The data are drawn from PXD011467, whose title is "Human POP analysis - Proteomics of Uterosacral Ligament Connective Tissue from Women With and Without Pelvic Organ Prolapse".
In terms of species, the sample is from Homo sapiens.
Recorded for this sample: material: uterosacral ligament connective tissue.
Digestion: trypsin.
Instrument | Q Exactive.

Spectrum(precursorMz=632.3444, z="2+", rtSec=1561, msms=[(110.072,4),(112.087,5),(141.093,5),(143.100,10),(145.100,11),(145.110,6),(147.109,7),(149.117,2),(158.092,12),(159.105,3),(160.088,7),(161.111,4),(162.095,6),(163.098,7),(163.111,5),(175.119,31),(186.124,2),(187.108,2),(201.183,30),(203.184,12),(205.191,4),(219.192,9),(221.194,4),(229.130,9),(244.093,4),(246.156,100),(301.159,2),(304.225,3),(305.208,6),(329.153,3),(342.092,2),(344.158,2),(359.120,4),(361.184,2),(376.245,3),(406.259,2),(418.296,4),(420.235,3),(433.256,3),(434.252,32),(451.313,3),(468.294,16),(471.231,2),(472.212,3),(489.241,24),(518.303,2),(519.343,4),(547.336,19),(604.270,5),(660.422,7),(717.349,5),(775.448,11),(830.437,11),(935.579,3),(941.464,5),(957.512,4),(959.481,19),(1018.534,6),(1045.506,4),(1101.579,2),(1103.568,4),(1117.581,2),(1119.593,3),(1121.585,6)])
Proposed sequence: [+304.2054]-ELIDQDAR, 0.99
Modifications: an iTRAQ 8-plex tag on the N-terminus; Formula: C46[13C]7H90N15[15N]O19; Calculated monoisotopic mass: 1262.6773 Da; Precursor mass error: -2.4 ppm; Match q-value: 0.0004; Protein match: Annexin A2 (ANXA2, P07355); Species: Homo sapiens; Observed mass: 1262.674 Da
Peak labels:
175.119: y1
246.156: y2
361.184: y3
489.241: y4
604.270: y5
717.349: y6
830.437: y7
434.252: b1
547.336: b2
660.422: b3
775.448: b4
1018.534: b6
158.092: y1-NH3
229.130: y2-NH3
344.158: y3-NH3
471.231: y4-H2O
472.212: y4-NH3
406.259: a1
519.343: a2
244.093: internal DQ
359.120: internal DQD
112.087: imm(R-NH3)